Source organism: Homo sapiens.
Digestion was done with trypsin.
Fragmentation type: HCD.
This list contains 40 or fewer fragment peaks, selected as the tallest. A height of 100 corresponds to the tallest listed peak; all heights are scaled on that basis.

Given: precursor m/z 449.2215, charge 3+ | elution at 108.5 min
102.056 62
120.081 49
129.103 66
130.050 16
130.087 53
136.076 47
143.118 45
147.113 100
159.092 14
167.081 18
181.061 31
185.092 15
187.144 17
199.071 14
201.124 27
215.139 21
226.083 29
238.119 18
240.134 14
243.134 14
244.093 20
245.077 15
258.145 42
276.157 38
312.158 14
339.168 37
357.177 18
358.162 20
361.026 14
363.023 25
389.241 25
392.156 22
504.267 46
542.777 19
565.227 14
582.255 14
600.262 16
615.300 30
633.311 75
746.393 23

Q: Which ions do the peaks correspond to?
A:
* 147.113 = y1
* 276.157 = y2
* 389.241 = y3
* 504.267 = y4
* 633.311 = y5
* 746.393 = y6
* 244.093 = b2
* 600.262 = b6
* 129.103 = y1-H2O
* 130.087 = y1-NH3
* 258.145 = y2-H2O
* 615.300 = y5-H2O
* 542.777 = y10-H2O++
* 226.083 = b2-H2O
* 582.255 = b6-H2O
* 102.056 = a1
* 167.081 = int PS-H2O
* 185.092 = int PS
* 187.144 = int TL-CO
* 215.139 = int TL
* 243.134 = int LE
* 245.077 = int ED
* 357.177 = int PSAT
* 358.162 = int LED

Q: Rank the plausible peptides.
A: ENPSATLEDLEK, 99%